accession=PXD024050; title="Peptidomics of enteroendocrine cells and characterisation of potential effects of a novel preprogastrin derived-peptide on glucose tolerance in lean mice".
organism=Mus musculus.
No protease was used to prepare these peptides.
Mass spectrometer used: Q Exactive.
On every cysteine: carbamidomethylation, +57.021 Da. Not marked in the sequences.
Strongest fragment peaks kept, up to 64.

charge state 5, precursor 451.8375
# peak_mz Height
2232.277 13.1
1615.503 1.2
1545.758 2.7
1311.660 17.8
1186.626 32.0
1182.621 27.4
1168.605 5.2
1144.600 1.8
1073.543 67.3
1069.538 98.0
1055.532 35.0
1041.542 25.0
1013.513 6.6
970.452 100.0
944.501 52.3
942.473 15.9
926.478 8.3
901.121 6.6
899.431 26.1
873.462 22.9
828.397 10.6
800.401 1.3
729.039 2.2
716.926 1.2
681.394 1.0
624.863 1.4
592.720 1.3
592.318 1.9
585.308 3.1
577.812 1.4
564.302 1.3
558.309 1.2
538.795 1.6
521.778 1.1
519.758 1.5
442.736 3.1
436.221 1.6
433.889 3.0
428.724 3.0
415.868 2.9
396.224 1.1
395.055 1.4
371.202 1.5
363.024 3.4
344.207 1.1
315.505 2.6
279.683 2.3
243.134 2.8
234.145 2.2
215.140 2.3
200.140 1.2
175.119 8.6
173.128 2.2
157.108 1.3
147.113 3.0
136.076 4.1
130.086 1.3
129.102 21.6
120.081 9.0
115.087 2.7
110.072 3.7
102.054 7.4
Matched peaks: y1 +R = 175.119 | y4++ +ARR = 279.683 | y5++ +E = 344.207 | y7 +GE = 873.462 | y8 +A = 944.501 | y8+++ = 315.505 | y9 +E = 1073.543 | y10 +L = 1186.626 | b2++ +RR = 157.108 | b6 = 828.397 | b7 +A = 899.431 | b9 +AV = 1069.538 | b10 +L = 1182.621 | b11 +E = 1311.660 | y7-NH3++ = 428.724 | y9-H2O = 1055.532 | y10-H2O = 1168.605 | y10-NH3++ = 585.308 | a6 = 800.401 | a9 = 1041.542 | int. LE-CO = 215.140 | int. LE = 243.134 | immonium E = 102.054
Peptide call: RRQEEEAAVLEAGEEARRR (0.99)
Mods: none
Mass error: -0.7 ppm
Backbone bonds with an ion: 10 of 18
Source protein: Myosin-14 (Myh14, Q6URW6)
Measured neutral mass: 2254.151 Da
Residues whose order the peaks leave open: Q3-E6, A8-V9, G13-E14, A16-R18